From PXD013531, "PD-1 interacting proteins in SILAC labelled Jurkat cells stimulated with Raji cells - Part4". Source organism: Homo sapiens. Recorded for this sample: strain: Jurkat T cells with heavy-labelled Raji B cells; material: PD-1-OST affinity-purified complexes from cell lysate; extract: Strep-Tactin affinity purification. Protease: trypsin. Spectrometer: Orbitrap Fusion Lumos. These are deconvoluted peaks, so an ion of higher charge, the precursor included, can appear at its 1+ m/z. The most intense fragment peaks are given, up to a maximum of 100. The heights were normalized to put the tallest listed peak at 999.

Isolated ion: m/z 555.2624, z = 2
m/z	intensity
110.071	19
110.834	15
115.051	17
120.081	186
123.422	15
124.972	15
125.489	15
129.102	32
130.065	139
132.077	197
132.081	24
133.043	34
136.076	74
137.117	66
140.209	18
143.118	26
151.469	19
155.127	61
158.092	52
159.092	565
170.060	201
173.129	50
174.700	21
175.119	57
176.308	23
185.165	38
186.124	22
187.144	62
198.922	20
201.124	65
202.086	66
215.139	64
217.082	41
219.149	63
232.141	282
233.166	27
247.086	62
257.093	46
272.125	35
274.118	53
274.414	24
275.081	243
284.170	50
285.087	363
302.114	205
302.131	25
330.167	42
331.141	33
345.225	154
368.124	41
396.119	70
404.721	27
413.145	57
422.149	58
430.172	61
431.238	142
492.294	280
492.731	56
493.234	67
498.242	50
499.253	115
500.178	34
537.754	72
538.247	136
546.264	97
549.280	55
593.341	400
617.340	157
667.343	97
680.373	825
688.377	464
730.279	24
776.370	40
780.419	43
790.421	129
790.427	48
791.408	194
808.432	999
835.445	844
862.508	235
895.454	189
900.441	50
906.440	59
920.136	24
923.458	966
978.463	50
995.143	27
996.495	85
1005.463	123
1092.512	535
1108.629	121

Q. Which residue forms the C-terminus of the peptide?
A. Lysine, K.

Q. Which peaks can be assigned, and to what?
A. 155.127 = y1; 284.170 = y2; 431.238 = y3; 617.340 = y5; 688.377 = y6; 835.445 = y7; 498.242 = y8^2; 275.081 = b2; 422.149 = b3; 137.117 = y1-18; 247.086 = a2; 120.081 = F immonium; 133.043 = C(cam) immonium

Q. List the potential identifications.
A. NC[+57.0215]FASVFEK[+8.0142] (almost certain)

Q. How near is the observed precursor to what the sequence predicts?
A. theoretical_mz=555.2624; error=0.0 ppm.

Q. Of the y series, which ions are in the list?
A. y1, y2, y3, y5, y6, y7 and y8.